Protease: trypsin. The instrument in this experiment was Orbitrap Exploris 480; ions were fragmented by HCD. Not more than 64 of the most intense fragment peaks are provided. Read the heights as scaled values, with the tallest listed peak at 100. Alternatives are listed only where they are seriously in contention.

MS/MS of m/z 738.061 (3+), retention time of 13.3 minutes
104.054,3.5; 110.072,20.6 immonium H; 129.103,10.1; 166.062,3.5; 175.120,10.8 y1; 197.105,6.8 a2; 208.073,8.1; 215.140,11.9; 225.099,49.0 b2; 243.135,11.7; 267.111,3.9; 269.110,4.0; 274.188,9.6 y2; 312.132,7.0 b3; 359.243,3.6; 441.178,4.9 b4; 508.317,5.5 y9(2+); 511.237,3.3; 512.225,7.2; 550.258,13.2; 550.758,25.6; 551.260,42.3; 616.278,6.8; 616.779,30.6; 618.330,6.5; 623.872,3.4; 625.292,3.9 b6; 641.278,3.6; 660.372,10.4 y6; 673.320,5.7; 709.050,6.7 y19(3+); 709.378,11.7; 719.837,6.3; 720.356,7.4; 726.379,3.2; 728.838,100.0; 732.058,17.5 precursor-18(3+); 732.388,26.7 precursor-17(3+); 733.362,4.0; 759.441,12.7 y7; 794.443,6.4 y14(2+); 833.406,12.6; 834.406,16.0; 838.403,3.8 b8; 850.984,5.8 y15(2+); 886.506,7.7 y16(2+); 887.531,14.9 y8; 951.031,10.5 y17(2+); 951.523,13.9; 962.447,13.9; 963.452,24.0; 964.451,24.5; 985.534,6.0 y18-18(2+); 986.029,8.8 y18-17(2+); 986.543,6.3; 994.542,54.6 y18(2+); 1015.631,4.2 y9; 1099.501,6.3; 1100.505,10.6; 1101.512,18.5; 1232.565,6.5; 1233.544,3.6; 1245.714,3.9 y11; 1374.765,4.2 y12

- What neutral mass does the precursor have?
  That works out to 2211.161 Da: (m/z − 1.00728) × 3.

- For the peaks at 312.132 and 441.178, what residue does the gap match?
  The gap equals 129.046 and corresponds to glutamate (E), which has a residue mass of 129.043.

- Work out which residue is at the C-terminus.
  Arginine, symbol R.

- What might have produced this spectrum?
  SHSEALNVETEKKVSVAEVR
Chance of being right: 99%
Alternatives: none close
Likely co-fragmented peptide: ELMHETDEEIAR, 2+, precursor 736.84. Ions: b2 243.14, y3 359.24, b4 511.24, y7 833.41, y8 962.45, y9 1099.50